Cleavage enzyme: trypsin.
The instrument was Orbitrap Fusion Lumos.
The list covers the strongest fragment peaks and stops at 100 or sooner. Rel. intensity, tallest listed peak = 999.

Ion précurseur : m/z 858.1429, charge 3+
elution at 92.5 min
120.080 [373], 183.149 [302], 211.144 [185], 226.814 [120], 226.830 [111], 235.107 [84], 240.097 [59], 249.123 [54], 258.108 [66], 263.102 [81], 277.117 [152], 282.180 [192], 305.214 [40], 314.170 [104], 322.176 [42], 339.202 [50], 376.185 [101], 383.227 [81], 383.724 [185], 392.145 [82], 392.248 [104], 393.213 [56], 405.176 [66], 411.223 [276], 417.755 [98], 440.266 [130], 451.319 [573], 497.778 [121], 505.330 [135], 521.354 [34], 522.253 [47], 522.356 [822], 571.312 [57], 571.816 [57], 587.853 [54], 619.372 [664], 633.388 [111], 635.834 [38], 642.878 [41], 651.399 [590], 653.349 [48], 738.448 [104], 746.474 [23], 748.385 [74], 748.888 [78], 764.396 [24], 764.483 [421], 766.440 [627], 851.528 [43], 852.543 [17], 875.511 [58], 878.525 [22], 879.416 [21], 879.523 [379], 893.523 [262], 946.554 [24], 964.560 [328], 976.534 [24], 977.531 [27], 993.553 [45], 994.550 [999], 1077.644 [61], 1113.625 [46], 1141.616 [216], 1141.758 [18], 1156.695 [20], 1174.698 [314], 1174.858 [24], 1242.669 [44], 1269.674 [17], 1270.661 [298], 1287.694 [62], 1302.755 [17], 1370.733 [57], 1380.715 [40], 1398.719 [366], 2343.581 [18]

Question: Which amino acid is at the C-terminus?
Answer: K (lysine).

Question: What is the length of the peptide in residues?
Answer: 17 residues long.

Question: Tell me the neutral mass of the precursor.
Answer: 2571.407 Da. Working: subtract the proton mass 1.00728 from the m/z, then multiply by 3.

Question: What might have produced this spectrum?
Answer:
1. [TMTpro]-SLNFLDFEQPIAELEAK[TMTpro] 0.99

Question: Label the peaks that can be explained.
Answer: F immonium 120.080 | int. PI-CO 183.149 | int. PI 211.144 | int. DF-CO 235.107 | int. EQ-H2O 240.097 | int. FE-CO 249.123 | int. EQ 258.108 | int. DF 263.102 | int. FE 277.117 | int. PIA 282.180 | intact tag 305.214 | int. IAE 314.170 | int. QPI 339.202 | int. FLD 376.185 | int. DFE 392.145 | b1 392.248 | int. FEQ 405.176 | int. PIAE 411.223 | y1 451.319 | b2 505.330 | y2 522.356 | y8++ 587.853 | b3 619.372 | y3-H2O 633.388 | y9-H2O++ 642.878 | y3 651.399 | int. PIAELE 653.349 | a4 738.448 | y4-H2O 746.474 | y4 764.483 | b4 766.440 | a5 851.528 | y5-H2O 875.511 | b5 879.523 | y5 893.523 | y6-H2O 946.554 | y6 964.560 | b6-H2O 976.534 | y14++ 977.531 | b6 994.550 | y7 1077.644 | a7 1113.625 | b7 1141.616 | y8-H2O 1156.695 | y8 1174.698 | a8 1242.669 | b8 1270.661 | y9 1302.755 | a9 1370.733 | b9-H2O 1380.715 | b9 1398.719

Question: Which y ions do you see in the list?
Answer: y1, y2, y3, y4, y5, y6, y7, y8, y9 and y14.

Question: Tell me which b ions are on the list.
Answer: b1, b2, b3, b4, b5, b6, b7, b8 and b9.

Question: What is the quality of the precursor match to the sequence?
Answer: Theory gives m/z 858.1433; the error is then -0.5 ppm.